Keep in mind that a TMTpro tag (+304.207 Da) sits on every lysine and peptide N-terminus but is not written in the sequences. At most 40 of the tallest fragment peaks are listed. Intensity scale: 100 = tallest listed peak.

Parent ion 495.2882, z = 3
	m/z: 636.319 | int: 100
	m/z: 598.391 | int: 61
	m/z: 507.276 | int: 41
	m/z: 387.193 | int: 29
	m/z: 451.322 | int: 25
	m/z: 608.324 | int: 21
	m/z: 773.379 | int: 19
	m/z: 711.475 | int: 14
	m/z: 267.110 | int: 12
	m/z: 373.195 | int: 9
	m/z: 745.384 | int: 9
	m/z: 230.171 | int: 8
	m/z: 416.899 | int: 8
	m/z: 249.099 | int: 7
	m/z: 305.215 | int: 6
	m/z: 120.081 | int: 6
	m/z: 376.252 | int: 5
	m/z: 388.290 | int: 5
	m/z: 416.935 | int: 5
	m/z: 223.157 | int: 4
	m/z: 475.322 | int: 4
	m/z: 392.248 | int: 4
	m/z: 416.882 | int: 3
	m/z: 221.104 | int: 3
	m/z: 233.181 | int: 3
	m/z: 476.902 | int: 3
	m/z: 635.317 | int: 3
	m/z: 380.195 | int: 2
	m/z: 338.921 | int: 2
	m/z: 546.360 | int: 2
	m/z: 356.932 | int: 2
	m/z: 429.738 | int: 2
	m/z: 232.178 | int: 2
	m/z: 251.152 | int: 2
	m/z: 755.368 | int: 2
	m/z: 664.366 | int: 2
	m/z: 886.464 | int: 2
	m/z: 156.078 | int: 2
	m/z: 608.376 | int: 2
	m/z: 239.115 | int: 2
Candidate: SDEHIFK, 0.99
Modified residues: only the fixed ones; Error: +6.7 ppm; Bonds covered: 6 of 6; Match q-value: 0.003; Taxon: Mus musculus; Residues the ladder does not order: none
Peak identities:
	m/z: 636.319 | int: 100 | annotation: b3
	m/z: 598.391 | int: 61 | annotation: y2
	m/z: 507.276 | int: 41 | annotation: b2
	m/z: 387.193 | int: 29 | annotation: b4++
	m/z: 451.322 | int: 25 | annotation: y1
	m/z: 608.324 | int: 21 | annotation: a3
	m/z: 773.379 | int: 19 | annotation: b4
	m/z: 711.475 | int: 14 | annotation: y3
	m/z: 267.110 | int: 12 | annotation: internal EH
	m/z: 373.195 | int: 9 | annotation: ?
	m/z: 745.384 | int: 9 | annotation: a4
	m/z: 230.171 | int: 8 | annotation: ?
	m/z: 416.899 | int: 8 | annotation: ?
	m/z: 249.099 | int: 7 | annotation: internal EH-H2O
	m/z: 305.215 | int: 6 | annotation: cleaved tag
	m/z: 120.081 | int: 6 | annotation: imm F
	m/z: 376.252 | int: 5 | annotation: ?
	m/z: 388.290 | int: 5 | annotation: ?
	m/z: 416.935 | int: 5 | annotation: ?
	m/z: 223.157 | int: 4 | annotation: internal HI-CO
	m/z: 475.322 | int: 4 | annotation: ?
	m/z: 392.248 | int: 4 | annotation: b1
	m/z: 416.882 | int: 3 | annotation: ?
	m/z: 221.104 | int: 3 | annotation: ?
	m/z: 233.181 | int: 3 | annotation: ?
	m/z: 476.902 | int: 3 | annotation: ?
	m/z: 635.317 | int: 3 | annotation: ?
	m/z: 380.195 | int: 2 | annotation: internal EHI
	m/z: 338.921 | int: 2 | annotation: ?
	m/z: 546.360 | int: 2 | annotation: ?
	m/z: 356.932 | int: 2 | annotation: ?
	m/z: 429.738 | int: 2 | annotation: ?
	m/z: 232.178 | int: 2 | annotation: ?
	m/z: 251.152 | int: 2 | annotation: internal HI
	m/z: 755.368 | int: 2 | annotation: b4-H2O
	m/z: 664.366 | int: 2 | annotation: ?
	m/z: 886.464 | int: 2 | annotation: b5
	m/z: 156.078 | int: 2 | annotation: ?
	m/z: 608.376 | int: 2 | annotation: ?
	m/z: 239.115 | int: 2 | annotation: internal EH-CO

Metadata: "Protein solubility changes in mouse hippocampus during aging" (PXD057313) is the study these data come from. Sample species: Mus musculus. Conditions of this sample: run type: fraction series; material: hippocampus; fraction: 40. Proteins were subjected to digestion with trypsin. Peptides were fragmented with HCD and the spectra were recorded on Orbitrap Exploris 480.